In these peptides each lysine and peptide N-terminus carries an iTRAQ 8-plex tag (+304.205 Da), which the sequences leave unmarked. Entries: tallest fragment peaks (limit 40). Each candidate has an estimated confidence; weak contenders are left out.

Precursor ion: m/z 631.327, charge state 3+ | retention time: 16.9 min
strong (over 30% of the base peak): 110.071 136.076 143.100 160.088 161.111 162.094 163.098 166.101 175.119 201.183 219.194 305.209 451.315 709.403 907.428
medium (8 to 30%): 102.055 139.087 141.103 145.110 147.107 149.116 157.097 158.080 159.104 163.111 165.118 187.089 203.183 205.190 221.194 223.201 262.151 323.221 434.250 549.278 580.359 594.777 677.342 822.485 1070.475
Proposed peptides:
  EDQTEYIEEK: high, 99%
Formula: C68[13C]14H130N18[15N]2O30
Monoisotopic mass: 1890.9672 Da
Explained intensity: 31%
Cleavages seen: 8 of 9
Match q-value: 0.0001
Precursor neutral mass: 1890.959 Da
Stretches of unproven order: T4-E5
Identified fragments: immonium Y = 136.076 | y1 = 451.315 | b5 = 907.428 | whole tag = 305.209 | y3 = 709.403 | b6 = 1070.475 | y2 = 580.359 | b2 = 549.278 | immonium E = 102.055 | b3 = 677.342 | b1 = 434.250 | y4 = 822.485

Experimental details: Sample from Acanthochromis polyacanthus. Whole brain proteins from AllPrep flow-through, acetone precipitated, urea lysis, trypsin digestion, Sep-Pak desalting, iTRAQ 8-plex labelling of pooled samples, SCX fractionation into 15 fractions, nanoLC-MS/MS on Q Exactive HF, positive mode, top-10 HCD, three technical replicates. Recorded for this sample: material: whole brain; time: juvenile, 5 weeks old; extract: protein, tryptic peptides, SCX fractionated; mixed channels: control and elevated CO2 (short-term, long-term, inter-generational) for sensitive and tolerant parental phenotypes. Peptides were generated by digestion with trypsin. Acquisition instrument: Q Exactive HF.